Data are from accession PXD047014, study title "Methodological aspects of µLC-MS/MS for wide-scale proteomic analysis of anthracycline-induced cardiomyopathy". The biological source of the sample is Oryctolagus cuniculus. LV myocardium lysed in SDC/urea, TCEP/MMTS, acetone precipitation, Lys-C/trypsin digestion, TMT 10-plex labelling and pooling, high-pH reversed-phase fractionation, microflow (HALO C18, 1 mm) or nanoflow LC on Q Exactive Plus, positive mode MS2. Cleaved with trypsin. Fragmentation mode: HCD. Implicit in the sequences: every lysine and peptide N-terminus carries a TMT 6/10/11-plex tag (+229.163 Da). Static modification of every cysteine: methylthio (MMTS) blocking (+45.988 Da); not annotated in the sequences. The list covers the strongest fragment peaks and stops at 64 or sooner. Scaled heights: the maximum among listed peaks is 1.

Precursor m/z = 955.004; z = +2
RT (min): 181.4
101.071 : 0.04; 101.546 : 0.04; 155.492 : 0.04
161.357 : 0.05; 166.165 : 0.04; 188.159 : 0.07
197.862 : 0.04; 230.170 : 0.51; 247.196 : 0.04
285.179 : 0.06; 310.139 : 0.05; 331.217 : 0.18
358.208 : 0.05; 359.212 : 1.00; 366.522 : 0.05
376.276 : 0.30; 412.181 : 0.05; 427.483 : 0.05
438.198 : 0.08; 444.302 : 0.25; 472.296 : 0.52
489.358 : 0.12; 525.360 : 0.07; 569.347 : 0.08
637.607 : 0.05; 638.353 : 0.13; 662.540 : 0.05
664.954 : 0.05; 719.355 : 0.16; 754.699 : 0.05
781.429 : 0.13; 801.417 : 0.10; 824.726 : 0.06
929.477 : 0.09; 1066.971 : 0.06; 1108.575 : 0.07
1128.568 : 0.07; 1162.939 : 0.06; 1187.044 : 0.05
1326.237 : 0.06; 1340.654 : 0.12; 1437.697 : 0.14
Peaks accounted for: y1 +K (376.276) | y2 +I (489.358) | y3 +C (638.353) | y4 +Y (801.417) | y5 +Q (929.477) | y7 +QA (1128.568) | y9 +PD (1340.654) | y10 +P (1437.697) | y10²⁺ (719.355) | b1 +E (359.212) | b2 +L (472.296) | b3 +P (569.347) | b5 +PD (781.429) | b8 +QAQ (1108.575) | a1 (331.217) | a2 (444.302) | internal PPD (310.139) | internal PDQA (412.181) | internal PPDQ (438.198) | imm. Q (101.071) | intact tag (230.170)
Best match: ELPPDQAQYCIK
Est. probability: 99%
Modified residues: only the fixed ones
Elemental formula: C79[13C]8H139N17[15N]2O24S2
Share of listed intensity explained: 80%
Bond coverage: 9 of 11
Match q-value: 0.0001
Observed mass: 1907.993 Da
Order not shown by the fragments: P4-D5, Q6-A7